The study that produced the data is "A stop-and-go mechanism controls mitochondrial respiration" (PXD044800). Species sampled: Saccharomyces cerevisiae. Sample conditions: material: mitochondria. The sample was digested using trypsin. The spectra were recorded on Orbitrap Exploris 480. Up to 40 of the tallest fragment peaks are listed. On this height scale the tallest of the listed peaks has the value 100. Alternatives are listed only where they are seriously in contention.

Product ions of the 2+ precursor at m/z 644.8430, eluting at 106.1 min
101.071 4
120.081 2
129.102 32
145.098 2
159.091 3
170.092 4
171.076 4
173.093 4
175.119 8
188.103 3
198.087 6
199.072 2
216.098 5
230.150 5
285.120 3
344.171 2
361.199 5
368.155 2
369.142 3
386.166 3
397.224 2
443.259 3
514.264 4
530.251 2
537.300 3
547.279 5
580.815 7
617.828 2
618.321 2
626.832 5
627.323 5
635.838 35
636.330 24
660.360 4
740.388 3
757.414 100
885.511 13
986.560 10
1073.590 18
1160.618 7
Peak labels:
175.119	y1
361.199	y2
547.279	y3
660.360	y4
757.414	y5
885.511	y6
443.259	y6++
986.560	y7
1073.590	y8
537.300	y8++
1160.618	y9
580.815	y9++
216.098	b2
344.171	y2-NH3
530.251	y3-NH3
740.388	y5-NH3
198.087	b2-H2O
199.072	b2-NH3
285.120	b3-H2O
386.166	b4-H2O
514.264	b5-H2O
101.071	a1
188.103	a2
635.838	precursor-H2O++
636.330	precursor-NH3++
230.150	TK internal
397.224	PLW internal
159.091	imm W
Assignment: QSSTKPLWWR, 99%
PTMs: none; Error: -0.7 ppm; From protein: Cytochrome c oxidase subunit 7, mitochondrial (COX7, P10174); Taxon: Saccharomyces cerevisiae; Specificity: one end was not made by the enzyme; Residues whose order the peaks leave open: none